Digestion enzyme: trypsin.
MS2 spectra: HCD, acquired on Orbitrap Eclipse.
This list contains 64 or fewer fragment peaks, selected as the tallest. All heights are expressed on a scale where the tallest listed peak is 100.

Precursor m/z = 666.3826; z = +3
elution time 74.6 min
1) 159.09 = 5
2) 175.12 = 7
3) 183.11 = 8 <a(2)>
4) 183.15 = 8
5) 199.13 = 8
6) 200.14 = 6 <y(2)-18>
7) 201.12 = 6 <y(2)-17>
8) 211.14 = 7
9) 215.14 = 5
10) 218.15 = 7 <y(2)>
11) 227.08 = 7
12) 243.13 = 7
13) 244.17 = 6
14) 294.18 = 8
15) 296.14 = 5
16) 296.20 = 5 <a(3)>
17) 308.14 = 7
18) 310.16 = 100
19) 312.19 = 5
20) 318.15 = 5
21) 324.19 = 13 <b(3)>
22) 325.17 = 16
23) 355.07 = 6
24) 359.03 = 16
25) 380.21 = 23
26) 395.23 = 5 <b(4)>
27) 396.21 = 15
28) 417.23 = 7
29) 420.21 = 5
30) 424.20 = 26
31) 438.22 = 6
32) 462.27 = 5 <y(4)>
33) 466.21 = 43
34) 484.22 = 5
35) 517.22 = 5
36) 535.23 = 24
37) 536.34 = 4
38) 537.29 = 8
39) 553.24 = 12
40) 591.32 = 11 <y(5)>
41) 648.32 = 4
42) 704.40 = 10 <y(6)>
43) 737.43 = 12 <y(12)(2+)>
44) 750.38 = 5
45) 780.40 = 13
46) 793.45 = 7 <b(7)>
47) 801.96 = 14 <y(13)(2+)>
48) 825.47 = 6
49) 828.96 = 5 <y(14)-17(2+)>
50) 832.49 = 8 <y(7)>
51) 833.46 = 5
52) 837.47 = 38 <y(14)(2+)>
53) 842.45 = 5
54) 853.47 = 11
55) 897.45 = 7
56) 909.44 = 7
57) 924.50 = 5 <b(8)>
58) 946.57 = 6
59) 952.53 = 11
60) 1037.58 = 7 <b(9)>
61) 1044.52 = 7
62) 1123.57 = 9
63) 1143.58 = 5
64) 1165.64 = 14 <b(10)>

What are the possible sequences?
(pyro)-QVIAELRMLQKIELMAK (prob. 99%)

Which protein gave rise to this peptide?
Defective chorion protein, FC125 isoform (dec, P18169), residues 360 to 376; number of other genes with the same peptide: 1.

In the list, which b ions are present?
b3, b4, b7, b8, b9 and b10.

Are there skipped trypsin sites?
2, located after R7 and K11.